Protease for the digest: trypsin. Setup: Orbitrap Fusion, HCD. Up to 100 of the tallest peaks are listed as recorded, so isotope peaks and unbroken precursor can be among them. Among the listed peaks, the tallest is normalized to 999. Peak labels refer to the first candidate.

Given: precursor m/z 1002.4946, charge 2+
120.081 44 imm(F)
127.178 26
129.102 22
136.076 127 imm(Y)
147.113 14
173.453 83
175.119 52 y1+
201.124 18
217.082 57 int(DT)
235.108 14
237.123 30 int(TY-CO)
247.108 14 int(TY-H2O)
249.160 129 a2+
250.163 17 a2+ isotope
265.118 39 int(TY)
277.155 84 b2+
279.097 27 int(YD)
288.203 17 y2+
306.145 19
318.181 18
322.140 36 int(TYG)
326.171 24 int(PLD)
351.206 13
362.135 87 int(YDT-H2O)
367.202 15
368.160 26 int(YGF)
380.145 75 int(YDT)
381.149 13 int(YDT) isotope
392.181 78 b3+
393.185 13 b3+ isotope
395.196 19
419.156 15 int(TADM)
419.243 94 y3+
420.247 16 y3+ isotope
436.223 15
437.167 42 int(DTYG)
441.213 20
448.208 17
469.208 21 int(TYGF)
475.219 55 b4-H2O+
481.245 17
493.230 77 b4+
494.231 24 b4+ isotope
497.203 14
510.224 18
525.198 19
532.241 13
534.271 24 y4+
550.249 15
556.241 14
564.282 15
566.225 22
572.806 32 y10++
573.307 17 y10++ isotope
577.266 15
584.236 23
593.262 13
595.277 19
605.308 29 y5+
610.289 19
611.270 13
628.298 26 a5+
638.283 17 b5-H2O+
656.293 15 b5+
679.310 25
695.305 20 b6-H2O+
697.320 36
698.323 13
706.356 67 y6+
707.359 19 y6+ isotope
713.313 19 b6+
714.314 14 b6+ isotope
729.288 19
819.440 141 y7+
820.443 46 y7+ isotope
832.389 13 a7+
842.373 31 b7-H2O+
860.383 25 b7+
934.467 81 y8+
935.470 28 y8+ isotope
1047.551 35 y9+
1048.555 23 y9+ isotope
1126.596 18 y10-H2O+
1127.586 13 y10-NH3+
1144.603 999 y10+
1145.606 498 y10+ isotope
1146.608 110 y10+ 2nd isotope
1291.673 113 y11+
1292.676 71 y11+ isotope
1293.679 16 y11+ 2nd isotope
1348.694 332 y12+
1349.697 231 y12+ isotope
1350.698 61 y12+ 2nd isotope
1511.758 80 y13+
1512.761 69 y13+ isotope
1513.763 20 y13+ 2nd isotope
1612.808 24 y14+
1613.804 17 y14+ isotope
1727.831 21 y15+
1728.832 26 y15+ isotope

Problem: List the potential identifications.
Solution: LYDTYGFPLDLTADMLR
Estimated confidence: 99%

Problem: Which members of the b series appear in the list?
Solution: b2, b3, b4, b5, b6 and b7.